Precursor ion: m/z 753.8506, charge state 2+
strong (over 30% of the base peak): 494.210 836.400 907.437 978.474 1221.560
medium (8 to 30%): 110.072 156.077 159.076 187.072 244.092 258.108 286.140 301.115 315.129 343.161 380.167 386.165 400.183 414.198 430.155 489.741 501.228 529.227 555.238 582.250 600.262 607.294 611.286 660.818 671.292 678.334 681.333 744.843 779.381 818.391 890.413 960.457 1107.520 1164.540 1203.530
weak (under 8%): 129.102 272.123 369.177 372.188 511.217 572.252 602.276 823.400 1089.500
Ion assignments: 156.077 = y1 +H; 380.167 = y3 +HS; 494.210 = y4 +N; 607.294 = y5 +I; 678.334 = y6 +A; 779.381 = y7 +T; 836.400 = y8 +G; 907.437 = y9 +A; 978.474 = y10 +A; 489.741 = y10 2+; 1107.520 = y11 +E; 1164.540 = y12 +G; 1221.560 = y13 +G; 611.286 = y13 2+; 660.818 = y14 2+ +V; 187.072 = b2 +AD; 286.140 = b3 +V; 343.161 = b4 +G; 400.183 = b5 +G; 529.227 = b6 +E; 600.262 = b7 +A; 818.391 = y8-H2O; 890.413 = y9-NH3; 960.457 = y10-H2O; 1089.500 = y11-H2O; 602.276 = y13-H2O 2+; 511.217 = b6-H2O; 582.250 = b7-H2O; 159.076 = a2; 372.188 = a5; 501.228 = a6; 744.843 = prec-H2O 2+; 244.092 = int GGE; 258.108 = int GEA; 272.123 = int DVG; 315.129 = int GGEA; 110.072 = H immonium
Proposed sequence: ADVGGEAAGTAINHSH (high, 99%)
Modified residues: none; Theoretical neutral mass: 1505.6859 Da; Bonds covered: 13 of 15; Protein match: BTB/POZ domain-containing protein 17 (Btbd17, Q9DB72); Position in protein: 32-47; Taxon: Mus musculus; Neutral mass: 1505.687 Da; Termini: one end was not made by the enzyme; Residues the ladder does not order: A1-D2, H14-S15

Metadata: Sample from Mus musculus. Sample conditions: material: brain. Proteins were cut into peptides with trypsin. Acquisition was done on Q Exactive.